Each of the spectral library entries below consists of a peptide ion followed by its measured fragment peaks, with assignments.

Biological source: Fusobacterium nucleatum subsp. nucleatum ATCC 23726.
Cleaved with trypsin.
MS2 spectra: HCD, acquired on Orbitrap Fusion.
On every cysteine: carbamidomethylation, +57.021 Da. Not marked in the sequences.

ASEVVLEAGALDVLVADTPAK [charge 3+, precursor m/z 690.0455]
157.133 (103),
159.076 (107) "b2",
169.097 (105) "int PA",
169.133 (115),
173.452 (662),
175.119 (121),
183.113 (114),
185.165 (291) "int VL-CO",
187.108 (191),
197.128 (219),
199.180 (216),
200.139 (153) "y2-H2O",
201.123 (125) "y2-NH3",
212.103 (150),
213.160 (230) "int VL",
215.139 (270) "int LE-CO",
217.082 (112) "int SE",
217.134 (130),
218.150 (207) "y2",
227.175 (135),
228.134 (171),
229.118 (194) "int EV",
243.134 (241) "int LE",
244.166 (220),
245.129 (199),
249.160 (527),
261.127 (108),
270.109 (341) "b3-H2O",
277.155 (281),
288.119 (299) "b3",
315.203 (1000) "y3",
328.187 (141) "int EVV",
344.197 (137),
369.177 (116) "b4-H2O",
375.167 (110),
379.209 (472),
387.188 (426) "b4",
416.251 (390) "y4",
428.214 (120),
463.221 (229),
486.257 (191) "b5",
531.278 (220) "y5",
584.304 (155) "y6-H2O",
602.315 (784) "y6",
625.283 (127),
641.305 (217),
641.823 (288),
701.383 (785) "y7",
728.380 (126) "b7",
769.408 (120),
781.457 (100),
786.394 (123),
788.374 (474),
814.468 (457) "y8",
856.443 (118) "b9",
859.500 (111),
913.536 (137) "y9",
925.433 (552),
927.478 (144) "b10",
1028.562 (266) "y10",
1038.518 (238),
1101.628 (114),
1112.527 (134),
1185.584 (245)
Certainty: 99%